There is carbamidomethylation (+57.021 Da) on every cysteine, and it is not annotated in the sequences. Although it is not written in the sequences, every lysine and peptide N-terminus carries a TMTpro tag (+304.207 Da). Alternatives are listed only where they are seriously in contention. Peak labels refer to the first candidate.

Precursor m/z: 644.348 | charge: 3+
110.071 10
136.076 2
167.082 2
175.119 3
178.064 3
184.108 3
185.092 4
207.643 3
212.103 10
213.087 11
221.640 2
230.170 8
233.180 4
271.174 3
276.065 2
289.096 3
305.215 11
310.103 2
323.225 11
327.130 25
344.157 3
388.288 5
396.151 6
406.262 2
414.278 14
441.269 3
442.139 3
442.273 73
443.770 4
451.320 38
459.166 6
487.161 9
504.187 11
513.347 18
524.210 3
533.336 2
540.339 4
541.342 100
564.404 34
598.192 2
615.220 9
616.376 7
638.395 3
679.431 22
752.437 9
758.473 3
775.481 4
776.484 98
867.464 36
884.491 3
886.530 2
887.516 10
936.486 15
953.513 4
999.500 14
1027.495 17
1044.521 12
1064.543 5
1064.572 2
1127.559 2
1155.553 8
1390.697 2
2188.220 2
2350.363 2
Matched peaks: 451.320 (y1 +K), 564.404 (y2 +L), 679.431 (y3 +D), 776.484 (y4 +P), 1064.572 (y6 +CQ), 1390.697 (y9 +PND), 442.273 (b1 +H), 221.640 (b1++), 541.342 (b2 +V), 271.174 (b2++), 638.395 (b3 +P), 752.437 (b4 +N), 867.464 (b5 +D), 1027.495 (b6 +C), 1155.553 (b7 +Q), 758.473 (y4-H2O), 886.530 (y5-H2O), 887.516 (y5-NH3), 443.770 (y5-H2O++), 414.278 (a1), 513.347 (a2), 999.500 (a6), 1127.559 (a7), 184.108 (PN-CO internal), 185.092 (PD-CO internal), 212.103 (PN internal), 213.087 (PD internal), 276.065 (DC internal), 289.096 (CQ internal), 327.130 (PND internal), 487.161 (PNDC internal), 615.220 (PNDCQ internal), 110.071 (imm. H), 305.215 (intact tag)
Call: HVPNDCQPDLK (prob. 99%)
Modifications: only the fixed ones
Theoretical neutral mass: 1930.0228 Da
Bond coverage: 10 of 10
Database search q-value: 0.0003
Protein's organism: Rattus norvegicus
Observed mass: 1930.022 Da
Stretches of unproven order: none

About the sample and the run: Sample source (organism): Rattus norvegicus. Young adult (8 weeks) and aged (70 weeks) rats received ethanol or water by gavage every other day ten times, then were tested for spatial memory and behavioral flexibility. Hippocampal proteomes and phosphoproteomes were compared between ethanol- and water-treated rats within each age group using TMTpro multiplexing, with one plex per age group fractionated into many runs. Sample conditions: material: hippocampus; time: young adult (8 weeks old at start); tmt mix: ethanol gavage and water gavage rats; fraction: 20. Proteins were proteolysed with trypsin. MS/MS acquired on Q Exactive HF.